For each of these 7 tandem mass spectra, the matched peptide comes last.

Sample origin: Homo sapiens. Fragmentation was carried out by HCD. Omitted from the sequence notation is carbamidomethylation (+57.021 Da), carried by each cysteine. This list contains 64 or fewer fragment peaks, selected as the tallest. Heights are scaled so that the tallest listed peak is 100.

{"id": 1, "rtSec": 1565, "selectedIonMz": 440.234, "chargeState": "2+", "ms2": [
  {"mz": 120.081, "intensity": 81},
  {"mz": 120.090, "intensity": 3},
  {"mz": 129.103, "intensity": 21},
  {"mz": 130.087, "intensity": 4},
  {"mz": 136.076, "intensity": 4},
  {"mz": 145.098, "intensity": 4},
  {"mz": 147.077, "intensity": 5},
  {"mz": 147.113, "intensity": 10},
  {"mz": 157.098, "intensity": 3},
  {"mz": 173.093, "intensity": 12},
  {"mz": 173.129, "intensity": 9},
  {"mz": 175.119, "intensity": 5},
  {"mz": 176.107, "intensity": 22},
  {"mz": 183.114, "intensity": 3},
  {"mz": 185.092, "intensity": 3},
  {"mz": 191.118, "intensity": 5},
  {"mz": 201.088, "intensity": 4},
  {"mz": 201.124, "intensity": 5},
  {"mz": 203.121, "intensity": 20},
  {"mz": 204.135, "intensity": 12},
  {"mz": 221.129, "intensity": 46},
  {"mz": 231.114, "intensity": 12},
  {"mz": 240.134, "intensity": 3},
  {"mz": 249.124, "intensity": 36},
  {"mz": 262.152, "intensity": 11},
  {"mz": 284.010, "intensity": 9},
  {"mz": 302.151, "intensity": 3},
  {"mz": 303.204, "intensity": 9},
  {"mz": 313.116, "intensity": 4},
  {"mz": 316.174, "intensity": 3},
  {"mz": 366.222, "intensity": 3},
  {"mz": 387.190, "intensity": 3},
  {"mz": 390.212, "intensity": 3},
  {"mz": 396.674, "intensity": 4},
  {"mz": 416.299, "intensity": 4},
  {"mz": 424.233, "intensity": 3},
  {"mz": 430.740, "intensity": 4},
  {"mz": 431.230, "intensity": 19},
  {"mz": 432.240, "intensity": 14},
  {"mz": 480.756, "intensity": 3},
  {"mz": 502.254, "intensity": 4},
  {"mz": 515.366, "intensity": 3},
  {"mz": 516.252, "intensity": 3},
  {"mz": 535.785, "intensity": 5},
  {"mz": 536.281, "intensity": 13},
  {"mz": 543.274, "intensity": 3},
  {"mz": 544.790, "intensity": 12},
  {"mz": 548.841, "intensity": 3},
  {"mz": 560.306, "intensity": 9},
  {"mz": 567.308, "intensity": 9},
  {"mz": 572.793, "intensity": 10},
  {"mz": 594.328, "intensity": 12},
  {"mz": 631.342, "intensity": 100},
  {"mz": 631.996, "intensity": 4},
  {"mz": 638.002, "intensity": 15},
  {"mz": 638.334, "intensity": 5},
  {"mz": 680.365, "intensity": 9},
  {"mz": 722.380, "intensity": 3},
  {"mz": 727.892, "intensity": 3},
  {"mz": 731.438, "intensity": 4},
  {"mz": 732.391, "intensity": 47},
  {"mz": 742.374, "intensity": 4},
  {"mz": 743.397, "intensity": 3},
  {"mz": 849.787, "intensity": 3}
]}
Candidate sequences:
1. FTAQEVGK (confidence 99%)
Chemical formula: C39H62N10O13; Explained intensity: 61%; Order taken from the database: Q4-E5
Fragment matches: {"imm. F": 120.08, "y1-H2O": 129.10, "y1-NH3": 130.09, "TA-CO internal": 145.10, "y1": 147.11, "VG internal": 157.10, "TA internal": 173.09, "y2": 204.14, "a2": 221.13, "b2-H2O": 231.11, "b2": 249.12, "b3-H2O": 302.15, "y3": 303.20, "y6++": 316.17, "p-H2O++": 431.23, "y5-NH3": 543.27, "y5": 560.31, "y6": 631.34, "y7": 732.39}

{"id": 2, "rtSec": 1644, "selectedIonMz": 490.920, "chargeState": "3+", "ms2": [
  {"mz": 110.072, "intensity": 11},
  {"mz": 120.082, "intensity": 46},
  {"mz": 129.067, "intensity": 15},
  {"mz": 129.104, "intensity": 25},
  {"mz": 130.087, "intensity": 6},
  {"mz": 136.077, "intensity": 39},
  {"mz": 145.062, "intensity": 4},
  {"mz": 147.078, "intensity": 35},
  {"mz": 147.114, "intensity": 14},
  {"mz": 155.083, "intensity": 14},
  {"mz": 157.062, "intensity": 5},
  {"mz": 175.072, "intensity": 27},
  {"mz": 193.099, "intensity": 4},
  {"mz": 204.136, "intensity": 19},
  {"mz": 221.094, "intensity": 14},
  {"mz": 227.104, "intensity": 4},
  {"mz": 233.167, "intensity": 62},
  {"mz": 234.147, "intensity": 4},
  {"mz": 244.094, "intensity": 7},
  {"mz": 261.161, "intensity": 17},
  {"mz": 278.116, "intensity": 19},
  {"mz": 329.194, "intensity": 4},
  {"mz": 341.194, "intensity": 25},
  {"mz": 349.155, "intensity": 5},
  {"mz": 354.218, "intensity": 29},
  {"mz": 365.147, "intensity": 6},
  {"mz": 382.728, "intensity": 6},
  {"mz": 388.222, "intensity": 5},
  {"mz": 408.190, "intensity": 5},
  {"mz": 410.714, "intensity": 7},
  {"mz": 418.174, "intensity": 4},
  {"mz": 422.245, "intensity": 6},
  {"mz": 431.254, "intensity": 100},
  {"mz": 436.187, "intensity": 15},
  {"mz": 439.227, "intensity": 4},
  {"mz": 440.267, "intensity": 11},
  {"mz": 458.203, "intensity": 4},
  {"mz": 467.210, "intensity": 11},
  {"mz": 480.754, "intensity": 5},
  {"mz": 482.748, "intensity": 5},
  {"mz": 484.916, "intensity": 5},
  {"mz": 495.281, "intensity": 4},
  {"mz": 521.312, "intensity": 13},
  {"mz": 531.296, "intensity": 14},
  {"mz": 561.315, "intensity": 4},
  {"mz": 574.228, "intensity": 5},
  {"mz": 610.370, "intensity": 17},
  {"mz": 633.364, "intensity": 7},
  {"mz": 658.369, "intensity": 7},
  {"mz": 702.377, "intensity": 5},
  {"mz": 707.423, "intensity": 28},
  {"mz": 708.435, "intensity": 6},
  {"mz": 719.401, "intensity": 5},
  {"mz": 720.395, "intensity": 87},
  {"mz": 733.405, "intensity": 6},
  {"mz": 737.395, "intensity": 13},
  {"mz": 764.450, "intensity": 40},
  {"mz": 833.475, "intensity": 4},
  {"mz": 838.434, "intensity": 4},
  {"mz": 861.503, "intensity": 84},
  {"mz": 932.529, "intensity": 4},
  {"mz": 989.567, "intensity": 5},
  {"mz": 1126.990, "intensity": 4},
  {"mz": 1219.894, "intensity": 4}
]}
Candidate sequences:
1. SSSGYGAPGPGLVHGK (confidence 99%)
Chemical formula: C64H99N19O21; Explained intensity: 64%; Order taken from the database: S3-Y5, G11-L12
Fragment matches: {"imm. H": 110.07, "GA internal": 129.07, "y1-H2O": 129.10, "y1-NH3": 130.09, "imm. Y": 136.08, "SG internal": 145.06, "a2": 147.08, "y1": 147.11, "PG internal": 155.08, "b2-H2O": 157.06, "b2": 175.07, "GY-CO internal": 193.10, "y2": 204.14, "GY internal": 221.09, "b3-H2O": 244.09, "GYG internal": 278.12, "y3": 341.19, "GYGA internal": 349.16, "y7++": 354.22, "SGYG internal": 365.15, "y8++": 382.73, "PGPGL internal": 422.25, "y9++": 431.25, "y4": 440.27, "p-H2O+++": 484.92, "y11++": 495.28, "PGPGLV internal": 521.31, "PGLVHG internal": 561.32, "y6": 610.37, "y7": 707.42, "y8": 764.45, "y9": 861.50, "y10": 932.53, "y11": 989.57}

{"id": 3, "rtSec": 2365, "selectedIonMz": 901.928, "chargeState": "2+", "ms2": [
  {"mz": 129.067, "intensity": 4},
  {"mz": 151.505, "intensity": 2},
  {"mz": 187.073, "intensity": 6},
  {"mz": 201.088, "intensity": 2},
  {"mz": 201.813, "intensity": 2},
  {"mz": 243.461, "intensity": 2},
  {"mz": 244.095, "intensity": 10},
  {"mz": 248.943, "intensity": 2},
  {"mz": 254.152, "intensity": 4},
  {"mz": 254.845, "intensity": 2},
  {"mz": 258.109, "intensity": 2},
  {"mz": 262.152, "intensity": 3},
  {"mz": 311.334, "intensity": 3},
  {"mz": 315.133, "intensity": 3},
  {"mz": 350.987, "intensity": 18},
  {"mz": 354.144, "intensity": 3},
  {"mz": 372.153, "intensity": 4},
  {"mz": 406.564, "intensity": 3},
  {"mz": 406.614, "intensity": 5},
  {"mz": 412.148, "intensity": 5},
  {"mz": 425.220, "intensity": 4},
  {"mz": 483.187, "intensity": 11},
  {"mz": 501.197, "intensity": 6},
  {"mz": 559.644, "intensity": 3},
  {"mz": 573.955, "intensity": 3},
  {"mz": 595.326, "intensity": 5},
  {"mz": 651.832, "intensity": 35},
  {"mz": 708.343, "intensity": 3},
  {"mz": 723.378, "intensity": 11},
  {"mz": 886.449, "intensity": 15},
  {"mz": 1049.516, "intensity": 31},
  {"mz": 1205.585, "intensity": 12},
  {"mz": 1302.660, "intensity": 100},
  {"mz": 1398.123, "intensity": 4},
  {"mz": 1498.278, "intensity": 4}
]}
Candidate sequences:
1. GAEGGEPGVYYQGLYSR (confidence 99%)
Chemical formula: C80H115N21O27; Explained intensity: 82%; Order taken from the database: G1-A2, G8-V9, G13-L14, S16-R17
Fragment matches: {"b2": 129.07, "EG internal": 187.07, "AE internal": 201.09, "EGG internal": 244.10, "PGV internal": 254.15, "b3": 258.11, "y2": 262.15, "b4": 315.13, "b5-H2O": 354.14, "b5": 372.15, "y3": 425.22, "b6-H2O": 483.19, "b6": 501.20, "y5": 595.33, "y11++": 651.83, "PGVYYQ internal": 708.34, "y6": 723.38, "y7": 886.45, "y8": 1049.52, "y10": 1205.59, "y11": 1302.66}

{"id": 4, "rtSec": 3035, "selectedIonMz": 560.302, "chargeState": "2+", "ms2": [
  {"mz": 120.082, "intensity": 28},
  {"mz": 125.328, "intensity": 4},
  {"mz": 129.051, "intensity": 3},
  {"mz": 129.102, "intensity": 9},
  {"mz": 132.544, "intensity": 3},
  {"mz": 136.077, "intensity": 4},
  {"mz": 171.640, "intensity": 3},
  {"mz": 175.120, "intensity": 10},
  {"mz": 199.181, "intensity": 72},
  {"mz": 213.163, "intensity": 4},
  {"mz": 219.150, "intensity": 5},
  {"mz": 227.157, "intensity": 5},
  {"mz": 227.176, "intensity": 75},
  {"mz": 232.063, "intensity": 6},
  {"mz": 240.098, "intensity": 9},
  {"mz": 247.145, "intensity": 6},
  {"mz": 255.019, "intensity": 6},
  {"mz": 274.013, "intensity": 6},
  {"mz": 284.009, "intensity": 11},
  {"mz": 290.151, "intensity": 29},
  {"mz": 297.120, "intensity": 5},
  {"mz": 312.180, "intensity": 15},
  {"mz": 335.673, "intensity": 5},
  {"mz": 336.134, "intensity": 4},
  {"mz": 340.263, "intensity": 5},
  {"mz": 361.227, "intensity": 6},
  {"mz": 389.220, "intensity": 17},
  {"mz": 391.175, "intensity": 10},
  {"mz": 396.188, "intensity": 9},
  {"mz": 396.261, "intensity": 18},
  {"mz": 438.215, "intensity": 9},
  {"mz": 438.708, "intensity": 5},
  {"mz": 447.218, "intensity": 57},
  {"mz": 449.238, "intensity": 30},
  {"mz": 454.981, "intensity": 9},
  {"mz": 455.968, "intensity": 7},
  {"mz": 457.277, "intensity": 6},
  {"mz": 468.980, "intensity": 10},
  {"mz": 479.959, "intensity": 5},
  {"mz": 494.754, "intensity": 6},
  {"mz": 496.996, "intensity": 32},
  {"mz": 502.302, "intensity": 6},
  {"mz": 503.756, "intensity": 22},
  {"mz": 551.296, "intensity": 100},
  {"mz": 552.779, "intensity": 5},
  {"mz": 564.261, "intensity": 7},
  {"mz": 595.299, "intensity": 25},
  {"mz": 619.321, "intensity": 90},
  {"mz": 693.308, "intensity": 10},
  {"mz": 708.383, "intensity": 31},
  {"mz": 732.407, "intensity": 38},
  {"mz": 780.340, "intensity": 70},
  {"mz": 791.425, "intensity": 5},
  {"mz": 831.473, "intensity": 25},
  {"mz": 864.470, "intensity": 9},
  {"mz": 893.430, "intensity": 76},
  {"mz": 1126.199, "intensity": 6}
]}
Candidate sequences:
1. LLLSEDHHR (confidence 99%)
Chemical formula: C48H78N16O15; Explained intensity: 52%; Order taken from the database: none
Fragment matches: {"y1": 175.12, "a2": 199.18, "b2": 227.18, "y2": 312.18, "b3": 340.26, "y7-H2O++": 438.22, "y7-NH3++": 438.71, "y7++": 447.22, "y3": 449.24, "y8-H2O++": 494.75, "y8++": 503.76, "p-H2O++": 551.30, "y4": 564.26, "y5": 693.31, "y6": 780.34, "y7": 893.43}

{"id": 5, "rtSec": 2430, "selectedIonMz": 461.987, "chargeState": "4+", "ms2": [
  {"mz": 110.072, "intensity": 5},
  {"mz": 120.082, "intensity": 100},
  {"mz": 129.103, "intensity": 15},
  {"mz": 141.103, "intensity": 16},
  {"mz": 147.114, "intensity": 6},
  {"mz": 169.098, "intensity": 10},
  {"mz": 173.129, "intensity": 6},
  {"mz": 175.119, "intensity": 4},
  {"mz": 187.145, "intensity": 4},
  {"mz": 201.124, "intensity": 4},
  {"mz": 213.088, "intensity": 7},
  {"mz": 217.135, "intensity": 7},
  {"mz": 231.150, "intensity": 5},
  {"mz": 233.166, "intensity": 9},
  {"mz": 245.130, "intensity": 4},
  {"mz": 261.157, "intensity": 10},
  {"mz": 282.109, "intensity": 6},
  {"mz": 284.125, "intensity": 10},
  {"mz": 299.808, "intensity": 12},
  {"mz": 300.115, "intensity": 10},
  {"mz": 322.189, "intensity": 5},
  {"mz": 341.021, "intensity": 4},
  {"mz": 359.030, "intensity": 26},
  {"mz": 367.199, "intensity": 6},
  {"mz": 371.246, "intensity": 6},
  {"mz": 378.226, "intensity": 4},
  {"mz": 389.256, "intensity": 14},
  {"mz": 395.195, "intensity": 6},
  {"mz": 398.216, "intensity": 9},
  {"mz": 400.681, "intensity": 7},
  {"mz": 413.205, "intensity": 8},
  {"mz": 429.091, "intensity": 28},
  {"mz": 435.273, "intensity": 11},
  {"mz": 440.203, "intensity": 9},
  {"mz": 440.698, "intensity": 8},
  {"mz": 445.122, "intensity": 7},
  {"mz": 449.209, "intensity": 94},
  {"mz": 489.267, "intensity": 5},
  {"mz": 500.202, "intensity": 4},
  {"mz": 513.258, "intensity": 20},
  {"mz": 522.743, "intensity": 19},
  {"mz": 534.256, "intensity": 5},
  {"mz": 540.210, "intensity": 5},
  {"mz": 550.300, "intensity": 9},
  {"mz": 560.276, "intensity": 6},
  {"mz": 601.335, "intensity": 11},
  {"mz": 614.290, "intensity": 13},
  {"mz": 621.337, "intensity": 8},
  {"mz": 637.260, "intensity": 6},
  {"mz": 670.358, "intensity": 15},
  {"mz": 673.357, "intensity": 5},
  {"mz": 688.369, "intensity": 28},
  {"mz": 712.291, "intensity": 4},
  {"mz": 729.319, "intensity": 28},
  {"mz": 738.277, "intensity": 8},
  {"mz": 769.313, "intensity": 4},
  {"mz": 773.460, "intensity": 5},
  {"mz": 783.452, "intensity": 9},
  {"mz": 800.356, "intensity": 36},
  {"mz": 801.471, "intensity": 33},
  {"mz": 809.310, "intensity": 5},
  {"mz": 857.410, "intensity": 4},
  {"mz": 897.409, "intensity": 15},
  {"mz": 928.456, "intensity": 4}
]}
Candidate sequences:
1. KLFPDSLFPADSEHNK (confidence 99%)
Chemical formula: C84H125N21O26; Explained intensity: 69%; Order taken from the database: K1-F3, P4-D5, S12-E13
Fragment matches: {"imm. H": 110.07, "imm. F": 120.08, "y1-H2O": 129.10, "PA-CO internal": 141.10, "y1": 147.11, "PA internal": 169.10, "SL-CO internal": 173.13, "SL internal": 201.12, "PD internal": 213.09, "FP-CO internal": 217.14, "FP internal": 245.13, "y2": 261.16, "PAD internal": 284.13, "y8+++": 299.81, "b3-H2O": 371.25, "b3": 389.26, "y3": 398.22, "y7++": 400.68, "PDSL internal": 413.21, "y8-H2O++": 440.20, "y8-NH3++": 440.70, "y8++": 449.21, "PADSE internal": 500.20, "y9++": 522.74, "b10-NH3++": 550.30, "PDSLF internal": 560.28, "b5": 601.34, "y5": 614.29, "PADSEH internal": 637.26, "b6-H2O": 670.36, "b6": 688.37, "y6-NH3": 712.29, "y6": 729.32, "y7": 800.36, "y8": 897.41}

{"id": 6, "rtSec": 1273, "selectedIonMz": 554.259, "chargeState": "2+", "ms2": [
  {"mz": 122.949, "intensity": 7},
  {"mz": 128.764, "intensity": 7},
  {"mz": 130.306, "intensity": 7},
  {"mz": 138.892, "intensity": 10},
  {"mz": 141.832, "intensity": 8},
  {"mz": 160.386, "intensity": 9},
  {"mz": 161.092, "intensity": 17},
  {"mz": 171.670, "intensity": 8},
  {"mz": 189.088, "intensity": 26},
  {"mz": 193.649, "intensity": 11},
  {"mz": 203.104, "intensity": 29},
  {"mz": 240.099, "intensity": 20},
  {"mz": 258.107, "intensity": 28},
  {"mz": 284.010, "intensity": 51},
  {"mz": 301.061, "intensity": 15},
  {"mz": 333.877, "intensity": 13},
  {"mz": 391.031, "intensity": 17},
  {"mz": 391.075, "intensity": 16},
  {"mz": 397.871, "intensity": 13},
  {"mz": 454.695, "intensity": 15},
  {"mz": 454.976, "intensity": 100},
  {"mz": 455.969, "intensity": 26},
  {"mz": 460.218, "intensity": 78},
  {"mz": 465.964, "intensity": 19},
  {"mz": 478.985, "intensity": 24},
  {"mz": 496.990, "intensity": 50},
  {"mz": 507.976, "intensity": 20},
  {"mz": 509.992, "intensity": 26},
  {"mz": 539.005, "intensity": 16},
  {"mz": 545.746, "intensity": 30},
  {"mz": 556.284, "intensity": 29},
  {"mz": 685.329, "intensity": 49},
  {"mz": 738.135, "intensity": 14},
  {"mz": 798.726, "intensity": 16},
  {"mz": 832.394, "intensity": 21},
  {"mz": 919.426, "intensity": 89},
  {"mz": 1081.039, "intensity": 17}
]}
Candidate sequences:
1. STSFEASNHK (confidence 90%)
Chemical formula: C46H70N14O18; Explained intensity: 39%; Order taken from the database: S1-T2, A6-K10
Fragment matches: {"a2": 161.09, "b2": 189.09, "b3-H2O": 258.11, "y8++": 460.22, "p-NH3++": 545.75, "y5": 556.28, "y6": 685.33, "y7": 832.39, "y8": 919.43}

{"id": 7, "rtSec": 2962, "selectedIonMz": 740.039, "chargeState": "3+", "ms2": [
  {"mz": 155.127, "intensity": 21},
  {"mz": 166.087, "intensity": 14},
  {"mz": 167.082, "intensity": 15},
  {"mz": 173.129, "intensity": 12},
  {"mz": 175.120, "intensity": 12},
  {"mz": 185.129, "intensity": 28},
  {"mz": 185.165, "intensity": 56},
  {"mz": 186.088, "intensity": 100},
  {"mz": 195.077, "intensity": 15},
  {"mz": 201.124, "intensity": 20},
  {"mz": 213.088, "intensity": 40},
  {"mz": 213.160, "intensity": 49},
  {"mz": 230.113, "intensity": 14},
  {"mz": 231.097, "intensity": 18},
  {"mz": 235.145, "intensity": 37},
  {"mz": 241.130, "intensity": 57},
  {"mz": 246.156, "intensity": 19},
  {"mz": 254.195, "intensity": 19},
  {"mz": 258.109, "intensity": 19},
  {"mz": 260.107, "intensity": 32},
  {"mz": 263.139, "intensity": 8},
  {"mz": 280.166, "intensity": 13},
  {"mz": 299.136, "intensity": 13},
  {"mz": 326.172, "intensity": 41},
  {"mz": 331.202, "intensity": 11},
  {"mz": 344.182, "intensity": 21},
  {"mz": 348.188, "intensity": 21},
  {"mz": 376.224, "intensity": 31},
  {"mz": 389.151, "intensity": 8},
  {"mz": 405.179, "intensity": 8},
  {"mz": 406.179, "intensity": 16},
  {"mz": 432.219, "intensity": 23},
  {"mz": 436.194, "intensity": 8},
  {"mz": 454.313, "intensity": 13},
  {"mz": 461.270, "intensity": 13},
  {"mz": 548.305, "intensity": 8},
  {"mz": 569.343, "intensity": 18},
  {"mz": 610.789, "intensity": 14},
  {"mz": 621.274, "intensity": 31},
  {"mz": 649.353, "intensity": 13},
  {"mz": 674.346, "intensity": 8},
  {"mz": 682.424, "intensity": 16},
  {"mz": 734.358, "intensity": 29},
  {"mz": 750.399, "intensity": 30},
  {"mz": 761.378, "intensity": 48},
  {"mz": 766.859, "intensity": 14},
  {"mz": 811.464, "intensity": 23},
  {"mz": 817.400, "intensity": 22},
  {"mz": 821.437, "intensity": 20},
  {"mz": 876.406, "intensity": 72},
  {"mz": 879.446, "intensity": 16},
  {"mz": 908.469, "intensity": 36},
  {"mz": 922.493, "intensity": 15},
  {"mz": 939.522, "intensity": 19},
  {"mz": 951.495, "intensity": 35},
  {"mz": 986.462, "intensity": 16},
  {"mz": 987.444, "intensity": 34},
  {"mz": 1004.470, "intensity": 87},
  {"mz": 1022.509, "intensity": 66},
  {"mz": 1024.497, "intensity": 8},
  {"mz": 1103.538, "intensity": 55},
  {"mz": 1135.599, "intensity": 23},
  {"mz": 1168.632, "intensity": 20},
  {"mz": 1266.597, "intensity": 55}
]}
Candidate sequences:
1. (+43.01)-GLQNQRVLYVQDSLEGEAR (confidence 90%)
Chemical formula: C93H152N30O33; Explained intensity: 33%; Order taken from the database: G1-L8, L14-E15, G16-E17
Fragment matches: {"y1": 175.12, "y2": 246.16, "GEA internal": 258.11, "VLY internal": 376.22, "y4": 432.22, "y6": 674.35, "y7": 761.38, "b7-H2O": 821.44, "y8": 876.41, "y9-H2O": 986.46, "y9-NH3": 987.44, "y9": 1004.47, "b18++": 1022.51, "y10": 1103.54, "y11": 1266.60}